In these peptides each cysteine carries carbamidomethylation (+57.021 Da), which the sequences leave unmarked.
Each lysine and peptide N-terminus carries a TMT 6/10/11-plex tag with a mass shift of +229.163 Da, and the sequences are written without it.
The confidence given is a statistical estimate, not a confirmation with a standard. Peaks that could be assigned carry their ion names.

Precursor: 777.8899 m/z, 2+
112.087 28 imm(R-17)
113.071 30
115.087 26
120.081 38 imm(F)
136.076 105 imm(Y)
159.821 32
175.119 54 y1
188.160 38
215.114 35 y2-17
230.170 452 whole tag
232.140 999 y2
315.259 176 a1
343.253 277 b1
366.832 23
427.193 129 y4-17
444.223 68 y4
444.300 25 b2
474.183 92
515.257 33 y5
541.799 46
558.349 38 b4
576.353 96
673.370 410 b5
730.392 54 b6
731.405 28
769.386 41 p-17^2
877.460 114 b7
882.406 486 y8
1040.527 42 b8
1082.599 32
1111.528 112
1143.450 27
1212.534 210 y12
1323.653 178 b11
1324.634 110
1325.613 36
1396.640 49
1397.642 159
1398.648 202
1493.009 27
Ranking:
- ITGGN(deam)GFYAPDGR, probability 0.99
Calculated monoisotopic mass: 1553.7677 Da; Mass error: -1.6 ppm; Explained intensity: 77%; Source protein: Translocation and assembly module TamB C-terminal domain-containing protein (D0Y83_04980, A0A5P6N9N8); Residues the ladder does not order: P10-D11

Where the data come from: Sample from Qipengyuania flava. Sample conditions: strain: 21-3; genome: CP032228; material: cells; genotype: wild type; medium: 2216E marine broth in artificial seawater. Proteins were subjected to digestion with trypsin. MS/MS on Q Exactive Plus, fragmentation by HCD.